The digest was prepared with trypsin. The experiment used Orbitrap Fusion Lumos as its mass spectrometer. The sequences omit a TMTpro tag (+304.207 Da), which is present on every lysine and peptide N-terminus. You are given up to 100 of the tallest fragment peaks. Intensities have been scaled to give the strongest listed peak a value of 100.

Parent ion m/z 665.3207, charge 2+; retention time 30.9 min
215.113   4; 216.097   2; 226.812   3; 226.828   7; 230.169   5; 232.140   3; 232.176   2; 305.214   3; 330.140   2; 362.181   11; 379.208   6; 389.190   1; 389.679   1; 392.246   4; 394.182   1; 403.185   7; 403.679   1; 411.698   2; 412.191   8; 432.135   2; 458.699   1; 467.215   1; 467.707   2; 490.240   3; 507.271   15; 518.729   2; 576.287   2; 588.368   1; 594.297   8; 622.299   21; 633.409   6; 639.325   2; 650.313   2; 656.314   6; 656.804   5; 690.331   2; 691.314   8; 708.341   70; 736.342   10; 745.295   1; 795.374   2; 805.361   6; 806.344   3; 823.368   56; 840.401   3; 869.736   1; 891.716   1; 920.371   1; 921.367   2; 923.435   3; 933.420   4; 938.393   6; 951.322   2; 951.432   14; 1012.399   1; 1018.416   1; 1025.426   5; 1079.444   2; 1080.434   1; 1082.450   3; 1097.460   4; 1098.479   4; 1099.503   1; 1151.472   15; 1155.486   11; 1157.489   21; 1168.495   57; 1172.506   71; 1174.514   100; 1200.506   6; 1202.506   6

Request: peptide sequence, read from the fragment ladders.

From precursor m/z 665.3207 and charge 2+, the neutral mass comes to 1328.627 Da.

We read the y series from the C-terminus, starting from water plus a proton (19.018):
y2 232.140: +213.122 = a gap, perhaps G + R, or N + V
y3 379.208: +147.068 = F
y5 594.297: +215.089 = a gap, perhaps N + T, or Q + S
y6 708.341: +114.044 = N
y8 938.393: +230.052 = maybe D + D
From the final y ion to the whole peptide (MH+): 391.24 = S with the terminal +304.21

From the N-terminus, the b series, with one proton (1.007) as its origin:
b1 392.246: +391.239 = S with the terminal +304.21
b2 507.271: +115.025 = D
b3 622.299: +115.028 = D
b4 736.342: +114.043 = N
b5 823.368: +87.026 = S
b6 951.432: +128.064 = Q
(MH+ - H2O) less the final b ion: 360.19 = an open gap

Reading, N- to C-terminus: SDDNSQF[gap 213.122] (unresolved stretches are given as masses).

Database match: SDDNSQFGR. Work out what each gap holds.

- GR: calculated 213.123, observed 213.122
Its calculated mass is 1328.628 Da, and the precursor gives 1328.627.

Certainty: confident
Labelled peaks: 215.113 y2-NH3, 216.097 internal SQ, 232.140 y2, 305.214 tag ion, 330.140 internal NSQ, 362.181 y3-NH3, 379.208 y3, 392.246 b1, 403.185 y7-H2O²⁺, 412.191 y7²⁺, 432.135 internal DDNS, 490.240 y4-NH3, 507.271 b2, 576.287 y5-H2O, 594.297 y5, 622.299 b3, 656.314 prec-H2O²⁺, 656.804 prec-NH3²⁺, 690.331 y6-H2O, 691.314 y6-NH3, 708.341 y6, 736.342 b4, 795.374 a5, 805.361 b5-H2O, 806.344 b5-NH3, 823.368 b5, 921.367 y8-NH3, 923.435 a6, 933.420 b6-H2O, 938.393 y8, 951.432 b6